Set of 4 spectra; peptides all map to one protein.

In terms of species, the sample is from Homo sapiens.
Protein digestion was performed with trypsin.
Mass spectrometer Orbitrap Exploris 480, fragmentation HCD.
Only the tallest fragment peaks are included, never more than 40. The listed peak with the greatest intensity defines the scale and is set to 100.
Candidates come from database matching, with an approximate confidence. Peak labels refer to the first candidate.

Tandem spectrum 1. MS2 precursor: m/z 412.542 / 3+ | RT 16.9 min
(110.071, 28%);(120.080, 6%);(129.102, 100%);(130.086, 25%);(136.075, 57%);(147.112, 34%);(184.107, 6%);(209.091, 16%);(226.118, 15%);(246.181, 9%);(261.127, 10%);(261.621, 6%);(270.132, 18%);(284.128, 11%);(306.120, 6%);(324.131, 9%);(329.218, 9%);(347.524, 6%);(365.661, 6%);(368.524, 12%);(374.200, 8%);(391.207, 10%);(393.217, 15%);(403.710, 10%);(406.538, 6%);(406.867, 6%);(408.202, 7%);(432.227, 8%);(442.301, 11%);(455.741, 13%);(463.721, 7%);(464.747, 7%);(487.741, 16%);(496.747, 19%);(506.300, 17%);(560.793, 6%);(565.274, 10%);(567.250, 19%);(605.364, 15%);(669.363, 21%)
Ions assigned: 147.112 [y1+], 246.181 [y2+], 393.217 [y3+], 506.300 [y4+], 669.363 [y5+], 403.710 [y6++], 432.227 [y7++], 496.747 [y8++], 560.793 [y9++], 374.200 [y9+++], 567.250 [b5+], 284.128 [b5++], 365.661 [b6++], 129.102 [y1-H2O+], 130.086 [y1-NH3+], 329.218 [y3-CH4SO+], 442.301 [y4-CH4SO+], 605.364 [y5-CH4SO+], 464.747 [y8-CH4SO++], 487.741 [y8-H2O++], 226.118 [b2-H2O+], 391.207 [precursor-CH4SO+++], 406.538 [precursor-H2O+++], 406.867 [precursor-NH3+++], 261.127 [internal-IM[Oxidation]], 306.120 [internal-EGH-H2O], 324.131 [internal-EGH], 110.071 [H immonium], 136.075 [Y immonium]
Leading candidate: DKEGHYIM[Oxidation]VK 0.99

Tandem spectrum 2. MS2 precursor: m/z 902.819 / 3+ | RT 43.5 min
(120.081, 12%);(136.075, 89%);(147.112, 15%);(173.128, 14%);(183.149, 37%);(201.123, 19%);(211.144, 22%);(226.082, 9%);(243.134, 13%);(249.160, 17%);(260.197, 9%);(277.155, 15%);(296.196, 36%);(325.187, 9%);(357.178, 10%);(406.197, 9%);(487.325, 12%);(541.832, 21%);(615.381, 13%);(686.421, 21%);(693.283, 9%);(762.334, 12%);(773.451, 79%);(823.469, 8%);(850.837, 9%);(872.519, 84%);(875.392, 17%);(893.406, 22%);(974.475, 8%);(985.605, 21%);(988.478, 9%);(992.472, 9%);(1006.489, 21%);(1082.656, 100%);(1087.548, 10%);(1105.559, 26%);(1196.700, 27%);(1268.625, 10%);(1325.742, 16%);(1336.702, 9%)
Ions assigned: 147.112 [y1+], 260.197 [y2+], 487.325 [y4+], 615.381 [y5+], 686.421 [y6+], 773.451 [y7+], 872.519 [y8+], 985.605 [y9+], 1082.656 [y10+], 541.832 [y10++], 1196.700 [y11+], 1325.742 [y12+], 201.123 [b2+], 893.406 [b8+], 1006.489 [b9+], 1105.559 [b10+], 1268.625 [b11+], 296.196 [b3-H2O+], 875.392 [b8-H2O+], 988.478 [b9-H2O+], 1087.548 [b10-H2O+], 173.128 [a2+], 183.149 [internal-PI-CO], 211.144 [internal-PI], 243.134 [internal-LE], 249.160 [internal-YL-CO], 277.155 [internal-YL], 325.187 [internal-NPI], 357.178 [internal-LEN], 406.197 [internal-YLE], 120.081 [F immonium], 136.075 [Y immonium]
Leading candidate: LSLFADDMIVYLENPIVSAQNLLK 0.99

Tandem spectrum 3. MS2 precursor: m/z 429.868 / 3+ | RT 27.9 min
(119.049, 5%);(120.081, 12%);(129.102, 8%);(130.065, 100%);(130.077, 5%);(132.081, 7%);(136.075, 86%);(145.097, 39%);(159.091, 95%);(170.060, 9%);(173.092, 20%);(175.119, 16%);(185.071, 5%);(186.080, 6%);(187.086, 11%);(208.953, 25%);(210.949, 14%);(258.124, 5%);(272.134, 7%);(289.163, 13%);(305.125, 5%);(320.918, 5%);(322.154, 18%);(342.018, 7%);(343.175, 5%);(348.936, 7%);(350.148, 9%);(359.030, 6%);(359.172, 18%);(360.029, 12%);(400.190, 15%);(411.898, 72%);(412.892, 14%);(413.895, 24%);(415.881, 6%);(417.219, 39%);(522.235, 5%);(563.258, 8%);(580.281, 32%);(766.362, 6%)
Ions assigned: 175.119 [y1+], 289.163 [y2+], 417.219 [y3+], 580.281 [y4+], 766.362 [y5+], 173.092 [b2+], 359.172 [b3+], 522.235 [b4+], 272.134 [y2-NH3+], 400.190 [y3-NH3+], 563.258 [y4-NH3+], 145.097 [a2+], 258.124 [internal-AW], 322.154 [internal-WY-CO], 350.148 [internal-WY], 136.075 [Y immonium], 159.091 [W immonium]
Leading candidate: TAWYWYQNR 0.99

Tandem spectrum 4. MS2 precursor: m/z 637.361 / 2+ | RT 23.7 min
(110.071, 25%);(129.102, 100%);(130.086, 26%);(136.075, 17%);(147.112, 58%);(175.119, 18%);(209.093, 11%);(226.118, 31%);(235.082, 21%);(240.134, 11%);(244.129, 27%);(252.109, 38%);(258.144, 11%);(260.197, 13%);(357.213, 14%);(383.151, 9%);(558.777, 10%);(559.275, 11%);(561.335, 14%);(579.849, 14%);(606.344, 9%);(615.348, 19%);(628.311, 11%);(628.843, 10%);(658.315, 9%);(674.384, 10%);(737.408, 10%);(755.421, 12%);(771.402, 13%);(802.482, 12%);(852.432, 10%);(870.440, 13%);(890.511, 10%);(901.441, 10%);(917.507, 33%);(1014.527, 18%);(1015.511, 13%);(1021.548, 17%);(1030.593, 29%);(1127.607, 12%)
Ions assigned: 147.112 [y1+], 260.197 [y2+], 674.384 [y5+], 802.482 [y6+], 917.507 [y7+], 1030.593 [y8+], 579.849 [y9++], 244.129 [b2+], 357.213 [b3+], 901.441 [b7+], 1014.527 [b8+], 1127.607 [b9+], 129.102 [y1-H2O+], 130.086 [y1-NH3+], 226.118 [b2-H2O+], 628.843 [precursor-NH3++]
Leading candidate: DKIDKWDLIK 0.99

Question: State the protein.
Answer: LINE-1 retrotransposable element ORF2 protein (O00370).

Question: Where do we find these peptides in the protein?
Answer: DKEGHYIMVK (92-101), LSLFADDMIVYLENPIVSAQNLLK (697-720), TAWYWYQNR (886-894), DKIDKWDLIK (1006-1015).

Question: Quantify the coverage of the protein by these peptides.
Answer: Together they cover 53 out of 1275 residues (4%).